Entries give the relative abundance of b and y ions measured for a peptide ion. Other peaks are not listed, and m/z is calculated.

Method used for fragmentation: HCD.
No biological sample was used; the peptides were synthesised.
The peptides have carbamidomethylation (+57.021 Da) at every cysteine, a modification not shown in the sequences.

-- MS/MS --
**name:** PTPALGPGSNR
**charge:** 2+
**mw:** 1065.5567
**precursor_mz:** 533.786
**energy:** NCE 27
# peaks
199.108   16.0 [b2+]
367.198   4.0 [b4+]
434.735   100.0 [y9++]
480.282   4.0 [b5+]
485.259   7.0 [y10++]
530.268   11.0 [y5+]
537.303   2.0 [b6+]
587.290   24.0 [y6+]
700.374   12.0 [y7+]
771.411   5.0 [y8+]
868.464   37.0 [y9+]
969.511   2.0 [y10+]

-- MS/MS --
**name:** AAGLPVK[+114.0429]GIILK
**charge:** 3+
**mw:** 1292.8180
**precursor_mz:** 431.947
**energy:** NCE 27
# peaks
143.081   13.0 [b2+]
147.113   8.0 [y1+]
200.103   12.0 [b3+]
260.197   7.0 [y2+]
313.187   5.0 [b4+]
373.281   4.0 [y3+]
393.266   4.0 [y6++]
410.240   2.0 [b5+]
442.800   2.0 [y7++]
486.365   1.0 [y4+]
491.326   100.0 [y8++]
543.386   13.0 [y5+]
547.868   3.0 [y9++]
576.379   2.0 [y10++]
611.898   2.0 [y11++]
785.524   6.0 [y6+]
884.593   2.0 [y7+]
981.646   7.0 [y8+]

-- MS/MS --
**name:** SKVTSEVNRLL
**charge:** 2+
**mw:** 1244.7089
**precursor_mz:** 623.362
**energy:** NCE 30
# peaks
132.102   3.0 [y1+]
216.134   71.0 [b2+]
245.186   2.0 [y2+]
315.203   44.0 [b3+]
372.224   2.0 [y6++]
401.287   3.0 [y3+]
416.250   10.0 [b4+]
501.272   13.0 [b9++]
503.282   4.0 [b5+]
515.330   9.0 [y4+]
515.798   2.0 [y9++]
557.814   18.0 [b10++]
579.846   10.0 [y10++]
632.325   4.0 [b6+]
731.393   3.0 [b7+]
743.441   13.0 [y6+]
830.473   38.0 [y7+]
931.521   100.0 [y8+]
1030.589   73.0 [y9+]

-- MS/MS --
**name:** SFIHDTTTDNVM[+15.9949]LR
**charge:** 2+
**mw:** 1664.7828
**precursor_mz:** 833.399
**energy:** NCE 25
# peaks
235.108   8.3 [b2+]
485.251   25.0 [b4+]
600.278   16.7 [b5+]
648.350   8.3 [y5+]
659.806   100.0 [y11++]
701.325   8.3 [b6+]
716.348   33.3 [y12++]
864.424   8.3 [y7+]
965.472   16.7 [y8+]
1066.520   25.0 [y9+]
1181.547   41.7 [y10+]
1318.606   16.7 [y11+]

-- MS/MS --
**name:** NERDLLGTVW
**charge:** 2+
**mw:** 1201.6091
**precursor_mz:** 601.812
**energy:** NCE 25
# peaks
205.097   77.0 [y1+]
244.093   1.0 [b2+]
304.166   26.0 [y2+]
400.194   1.0 [b3+]
450.233   15.0 [b8++]
462.235   5.0 [y4+]
499.767   5.0 [b9++]
515.221   1.0 [b4+]
575.319   2.0 [y5+]
628.305   6.0 [b5+]
741.389   22.0 [b6+]
798.410   9.0 [b7+]
899.458   50.0 [b8+]
959.531   2.0 [y8+]
998.527   100.0 [b9+]

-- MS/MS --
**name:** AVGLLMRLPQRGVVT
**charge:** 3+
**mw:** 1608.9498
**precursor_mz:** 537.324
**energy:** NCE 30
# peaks
120.066   3.0 [y1+]
171.113   12.0 [b2+]
228.134   6.0 [b3+]
341.218   1.0 [b4+]
578.835   8.0 [y10++]
635.377   21.0 [y11++]
691.919   5.0 [y12++]
696.419   2.0 [b13++]
720.429   100.0 [y13++]
745.953   2.0 [b14++]
756.436   2.0 [y7+]
769.964   3.0 [y14++]